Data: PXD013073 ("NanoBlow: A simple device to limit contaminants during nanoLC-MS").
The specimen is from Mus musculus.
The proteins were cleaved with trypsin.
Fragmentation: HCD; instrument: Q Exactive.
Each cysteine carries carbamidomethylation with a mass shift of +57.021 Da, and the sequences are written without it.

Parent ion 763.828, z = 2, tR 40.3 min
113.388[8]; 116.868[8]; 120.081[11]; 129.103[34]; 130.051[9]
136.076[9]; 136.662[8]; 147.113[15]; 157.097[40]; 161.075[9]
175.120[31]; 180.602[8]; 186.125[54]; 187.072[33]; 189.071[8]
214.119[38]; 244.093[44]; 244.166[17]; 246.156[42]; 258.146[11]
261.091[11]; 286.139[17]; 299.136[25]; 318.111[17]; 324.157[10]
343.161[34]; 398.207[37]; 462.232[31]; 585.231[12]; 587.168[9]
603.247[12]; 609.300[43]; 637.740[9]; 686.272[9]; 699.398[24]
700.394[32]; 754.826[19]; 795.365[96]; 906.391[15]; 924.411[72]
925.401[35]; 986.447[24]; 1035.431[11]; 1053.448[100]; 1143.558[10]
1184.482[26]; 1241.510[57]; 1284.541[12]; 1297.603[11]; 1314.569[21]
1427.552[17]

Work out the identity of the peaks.
ion	m/z
y1 +R	175.120
y2 +A	246.156
y4 +SE	462.232
y5 +F	609.300
y7 +GE	795.365
y8 +E	924.411
y9 +E	1053.448
y10 +M	1184.482
y11 +G	1241.510
b2 +VG	157.097
b3 +E	286.139
b4 +G	343.161
b6 +ME	603.247
y8-H2O	906.391
y9-H2O	1035.431
b6-H2O	585.231
a2	129.103
a3	258.146
precursor-H2O^2	754.826
int. GM-CO	161.075
int. GE	187.072
int. GM	189.071
int. GEG	244.093
int. ME	261.091
int. EGM	318.111
imm. F	120.081

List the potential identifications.
VGEGMEEGEFSEAR (0.99)

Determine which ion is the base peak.
m/z 1053.448 is due to y9, that is, the last 9 residues (EEGEFSEAR), charge 1+.

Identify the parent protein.
Tubulin alpha-1A chain (Tuba1a, P68369), residues 409 to 422 (other genes whose proteins hold it: 6).